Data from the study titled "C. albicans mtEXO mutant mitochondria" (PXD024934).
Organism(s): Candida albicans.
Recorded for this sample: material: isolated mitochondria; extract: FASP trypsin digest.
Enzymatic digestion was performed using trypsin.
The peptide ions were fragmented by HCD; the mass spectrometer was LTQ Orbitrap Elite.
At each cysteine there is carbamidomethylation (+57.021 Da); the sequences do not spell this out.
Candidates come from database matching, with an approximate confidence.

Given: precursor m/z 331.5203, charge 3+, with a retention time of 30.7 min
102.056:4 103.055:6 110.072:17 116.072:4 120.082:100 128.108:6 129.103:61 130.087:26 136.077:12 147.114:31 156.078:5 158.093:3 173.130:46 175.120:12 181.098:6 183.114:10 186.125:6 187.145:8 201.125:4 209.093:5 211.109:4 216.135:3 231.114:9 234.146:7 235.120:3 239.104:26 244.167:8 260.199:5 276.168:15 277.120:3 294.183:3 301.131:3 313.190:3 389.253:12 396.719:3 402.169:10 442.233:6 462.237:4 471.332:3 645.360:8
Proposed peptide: SIFGKEPSK (prob. 99%)
PTMs: none
Monoisotopic mass: 991.5338 Da
Precursor mass error: +5.3 ppm
Explained intensity: 63%
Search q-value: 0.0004
From protein: Heat shock protein SSC1, mitochondrial (SSC1, P83784)
Protein positions: 379-387
Measured neutral mass: 991.539 Da
Ions assigned: imm. E 102.056, imm. F 120.082, y1-H2O 129.103, y1-NH3 130.087, y1 147.114, a2 173.130, b2-H2O 183.114, internal GK 186.125, b2 201.125, y2-H2O 216.135, y2 234.146, y3-H2O 313.190, y7²⁺ 396.719, y4-H2O 442.233, internal FGKE 462.237, y6 645.360